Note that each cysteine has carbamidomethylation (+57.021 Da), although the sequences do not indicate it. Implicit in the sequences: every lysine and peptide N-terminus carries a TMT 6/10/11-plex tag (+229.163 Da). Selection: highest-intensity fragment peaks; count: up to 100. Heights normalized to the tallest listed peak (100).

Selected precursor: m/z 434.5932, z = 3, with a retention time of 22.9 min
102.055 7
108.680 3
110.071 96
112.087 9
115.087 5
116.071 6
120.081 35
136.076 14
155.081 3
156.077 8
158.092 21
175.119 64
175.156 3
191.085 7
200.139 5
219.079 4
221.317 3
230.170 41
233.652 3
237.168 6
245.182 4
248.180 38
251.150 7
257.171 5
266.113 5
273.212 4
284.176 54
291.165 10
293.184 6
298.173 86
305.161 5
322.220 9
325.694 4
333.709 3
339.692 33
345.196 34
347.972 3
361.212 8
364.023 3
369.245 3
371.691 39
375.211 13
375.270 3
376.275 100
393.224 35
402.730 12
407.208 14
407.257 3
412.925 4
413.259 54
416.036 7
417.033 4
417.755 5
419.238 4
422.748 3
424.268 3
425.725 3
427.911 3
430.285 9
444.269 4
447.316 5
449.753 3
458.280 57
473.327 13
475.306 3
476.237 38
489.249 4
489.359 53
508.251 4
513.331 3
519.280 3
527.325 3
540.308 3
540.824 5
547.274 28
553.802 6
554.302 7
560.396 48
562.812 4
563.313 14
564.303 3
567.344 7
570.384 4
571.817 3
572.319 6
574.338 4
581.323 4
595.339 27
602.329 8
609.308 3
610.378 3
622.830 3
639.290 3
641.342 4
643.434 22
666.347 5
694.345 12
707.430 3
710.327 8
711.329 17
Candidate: DLHM[Oxidation]AIK
Estimated confidence: 99%
Modifications: oxidation on M4
Molecular formula: C52[13C]8H102N12[15N]2O15S
Theoretical neutral mass: 1300.7579 Da
Error: -0.1 ppm
Share of listed intensity explained: 49%
Backbone bonds with an ion: 6 of 6
Precursor neutral mass: 1300.758 Da
Peak identities:
m/z 376.275: y1 +K
m/z 489.359: y2 +I
m/z 245.182: y2++
m/z 560.396: y3 +A
m/z 707.430: y4 +M[Oxidation]
m/z 422.748: y5++ +H
m/z 345.196: b1 +D
m/z 458.280: b2 +L
m/z 595.339: b3 +H
m/z 298.173: b3++
m/z 371.691: b4++ +M[Oxidation]
m/z 407.208: b5++ +A
m/z 643.434: y4-CH4SO
m/z 430.285: a2
m/z 567.344: a3
m/z 413.259: precursor-CH4SO+++
m/z 191.085: internal M[Oxidation]A-CO
m/z 219.079: internal M[Oxidation]A
m/z 251.150: internal LH
m/z 110.071: imm. H
m/z 230.170: tag ion

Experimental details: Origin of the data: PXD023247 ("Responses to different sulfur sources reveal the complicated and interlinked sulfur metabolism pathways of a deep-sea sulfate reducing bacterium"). Species of origin: Oceanidesulfovibrio marinus. Sample details: run type: fraction series; strain: CS1; material: cells. Protease used: trypsin. Acquisition: HCD on Q Exactive Plus.